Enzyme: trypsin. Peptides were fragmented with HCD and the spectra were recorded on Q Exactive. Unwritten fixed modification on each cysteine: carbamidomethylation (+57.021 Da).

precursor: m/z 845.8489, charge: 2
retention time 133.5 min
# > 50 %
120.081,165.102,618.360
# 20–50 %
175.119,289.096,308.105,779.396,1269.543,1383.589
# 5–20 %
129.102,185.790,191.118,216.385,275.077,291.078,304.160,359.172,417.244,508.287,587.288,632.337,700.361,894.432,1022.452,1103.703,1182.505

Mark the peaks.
[(175.119, "y1+"), (304.160, "y2+"), (417.244, "y3+"), (632.337, "y5+"), (779.396, "y6+"), (894.432, "y7+"), (1182.505, "y9+"), (1269.543, "y10+"), (1383.589, "y11+"), (308.105, "b2+"), (275.077, "CN internal"), (289.096, "CQ internal"), (120.081, "immonium F")]

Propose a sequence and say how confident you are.
FCNSCQDFSQIER
Chance of being right: 0.99

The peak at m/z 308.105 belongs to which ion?
The ion b2+ accounts for m/z 308.105: the first 2 residues (FC), charge 1+.

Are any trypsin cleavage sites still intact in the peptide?
Missed sites: 0.

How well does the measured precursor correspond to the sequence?
Since the calculated m/z is 845.8510, the error works out to -2.5 ppm.